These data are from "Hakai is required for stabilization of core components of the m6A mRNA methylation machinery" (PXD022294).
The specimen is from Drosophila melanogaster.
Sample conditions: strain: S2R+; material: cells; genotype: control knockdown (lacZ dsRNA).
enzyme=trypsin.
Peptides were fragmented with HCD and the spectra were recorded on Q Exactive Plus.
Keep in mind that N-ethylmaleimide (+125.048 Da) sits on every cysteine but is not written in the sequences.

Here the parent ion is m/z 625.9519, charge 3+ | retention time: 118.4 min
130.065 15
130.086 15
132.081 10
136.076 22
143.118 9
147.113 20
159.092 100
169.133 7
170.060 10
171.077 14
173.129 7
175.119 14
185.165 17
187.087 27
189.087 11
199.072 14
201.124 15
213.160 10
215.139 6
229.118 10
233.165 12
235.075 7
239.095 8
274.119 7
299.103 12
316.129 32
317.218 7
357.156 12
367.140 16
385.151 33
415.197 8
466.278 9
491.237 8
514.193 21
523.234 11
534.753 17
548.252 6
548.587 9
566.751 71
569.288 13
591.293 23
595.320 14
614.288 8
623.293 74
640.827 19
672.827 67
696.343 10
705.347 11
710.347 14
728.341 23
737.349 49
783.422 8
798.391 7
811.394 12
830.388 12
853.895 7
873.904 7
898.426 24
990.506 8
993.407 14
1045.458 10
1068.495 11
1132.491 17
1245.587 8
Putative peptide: ESWEVLSM[+15.9949]STDEYRK [0.99]
Molecular formula: C80H122N20O30S; Explained intensity: 77%; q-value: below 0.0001; Observed mass: 1874.834 Da; Order taken from the database: Y13-R14
Fragment matches: [(130.086, "y1-NH3"), (136.076, "Y immonium"), (147.113, "y1"), (159.092, "W immonium"), (173.129, "int LS-CO"), (185.165, "int VL-CO"), (189.087, "a2"), (199.072, "b2-H2O"), (201.124, "int LS"), (213.160, "int VL"), (229.118, "int EV"), (235.075, "int SM[+15.9949]"), (274.119, "int SW"), (316.129, "int WE"), (385.151, "b3-H2O"), (415.197, "int WEV"), (466.278, "y3"), (491.237, "y8-CH4SO^2"), (514.193, "b4-H2O"), (523.234, "y8^2"), (534.753, "y9-CH4SO^2"), (566.751, "y9^2"), (591.293, "y10-CH4SO^2"), (595.320, "y4"), (614.288, "y10-H2O^2"), (623.293, "y10^2"), (640.827, "y11-CH4SO^2"), (672.827, "y11^2"), (705.347, "y12-CH4SO^2"), (710.347, "y5"), (728.341, "y12-H2O^2"), (737.349, "y12^2"), (798.391, "y13-CH4SO^2"), (811.394, "y6"), (830.388, "y13^2"), (873.904, "y14^2"), (898.426, "y7"), (1045.458, "y8"), (1068.495, "y9-CH4SO"), (1132.491, "y9"), (1245.587, "y10")]